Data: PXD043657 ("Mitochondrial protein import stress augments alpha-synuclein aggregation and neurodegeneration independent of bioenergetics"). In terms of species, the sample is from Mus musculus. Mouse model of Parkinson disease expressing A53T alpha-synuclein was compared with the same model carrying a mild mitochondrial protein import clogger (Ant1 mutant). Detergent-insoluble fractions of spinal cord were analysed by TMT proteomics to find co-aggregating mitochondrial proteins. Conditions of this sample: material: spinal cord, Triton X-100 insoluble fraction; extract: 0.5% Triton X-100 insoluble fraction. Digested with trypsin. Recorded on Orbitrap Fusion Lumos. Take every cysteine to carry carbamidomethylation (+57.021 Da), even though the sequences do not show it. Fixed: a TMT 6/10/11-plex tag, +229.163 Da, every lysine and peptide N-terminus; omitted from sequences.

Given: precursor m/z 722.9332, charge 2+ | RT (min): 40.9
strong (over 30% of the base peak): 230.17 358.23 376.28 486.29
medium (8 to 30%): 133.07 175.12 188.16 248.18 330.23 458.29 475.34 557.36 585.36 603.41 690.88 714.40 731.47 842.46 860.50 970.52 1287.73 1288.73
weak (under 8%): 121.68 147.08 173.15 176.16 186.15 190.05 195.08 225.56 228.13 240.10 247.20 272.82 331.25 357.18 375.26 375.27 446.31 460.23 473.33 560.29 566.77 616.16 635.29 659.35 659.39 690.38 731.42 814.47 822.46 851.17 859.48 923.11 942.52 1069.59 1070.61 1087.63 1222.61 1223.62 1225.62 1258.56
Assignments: [(376.28, "y1+ +K"), (475.34, "y2+ +V"), (603.41, "y3+ +Q"), (731.47, "y4+ +Q"), (860.50, "y5+ +E"), (1087.63, "y7+ +QV"), (358.23, "b1+ +Q"), (486.29, "b2+ +Q"), (585.36, "b3+ +V"), (714.40, "b4+ +E"), (842.46, "b5+ +Q"), (970.52, "b6+ +Q"), (1069.59, "b7+ +V"), (1070.61, "y7-NH3+"), (330.23, "a1+"), (458.29, "a2+"), (557.36, "a3+"), (814.47, "a5+"), (942.52, "a6+"), (228.13, "int. QV"), (357.18, "int. QVE"), (230.17, "tag ion")]
Best hit: QQVEQQVK (0.99)
Calculated monoisotopic mass: 1443.8451 Da
Precursor mass error: +4.7 ppm
Explained intensity: 63%
Protein's organism: Mus musculus
Neutral mass: 1443.852 Da
Order not shown by the fragments: none